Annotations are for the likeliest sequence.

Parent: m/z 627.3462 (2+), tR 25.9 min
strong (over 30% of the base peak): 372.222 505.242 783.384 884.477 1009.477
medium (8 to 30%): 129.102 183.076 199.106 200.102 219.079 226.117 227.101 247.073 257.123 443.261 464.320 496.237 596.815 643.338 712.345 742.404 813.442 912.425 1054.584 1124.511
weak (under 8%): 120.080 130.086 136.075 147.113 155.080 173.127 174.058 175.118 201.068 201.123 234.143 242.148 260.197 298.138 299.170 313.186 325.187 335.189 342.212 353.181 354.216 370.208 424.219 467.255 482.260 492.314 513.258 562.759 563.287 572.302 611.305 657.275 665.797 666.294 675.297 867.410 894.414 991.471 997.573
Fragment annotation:
y1-H2O+ 129.102
y1-NH3+ 130.086
y1+ 147.113
b2-NH3+ 183.076
b2+ 200.102
int GLA 242.148
b3+ 257.123
int EAP 298.138
int QGL 299.170
int GLAA 313.186
a4+ 342.212
b4-NH3+ 353.181
b4+ 370.208
y3+ 372.222
b5-NH3+ 424.219
y4+ 443.261
y5+ 572.302
y6+ 643.338
y7+ 742.404
y8+ 813.442
y9+ 884.477
y11+ 1054.584
Match: AQGLAAVAEAPQK (prob. 99%)
Elemental formula: C54H92N16O18 | Monoisotopic mass: 1252.6776 Da | Mass error: +0.2 ppm | Explained intensity: 40% | Backbone bonds with an ion: 10 of 12 | Protein match: ING family member lsy-13 (lsy-13, A3QMD7) | Residues: 224-236 | Species: Caenorhabditis elegans | Residues the ladder does not order: A1-Q2, P11-Q12

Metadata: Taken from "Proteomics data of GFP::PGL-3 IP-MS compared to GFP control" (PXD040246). The sample material stems from Caenorhabditis elegans. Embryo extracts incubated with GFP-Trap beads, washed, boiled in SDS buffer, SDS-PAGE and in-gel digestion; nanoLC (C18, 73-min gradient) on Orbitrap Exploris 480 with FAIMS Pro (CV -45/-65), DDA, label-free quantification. Experimental condition: material: embryos; treatment: heat stress (26 °C); extract: GFP-Trap immunoprecipitation. Protease: trypsin. Mass spectrometer Orbitrap Exploris 480, fragmentation HCD.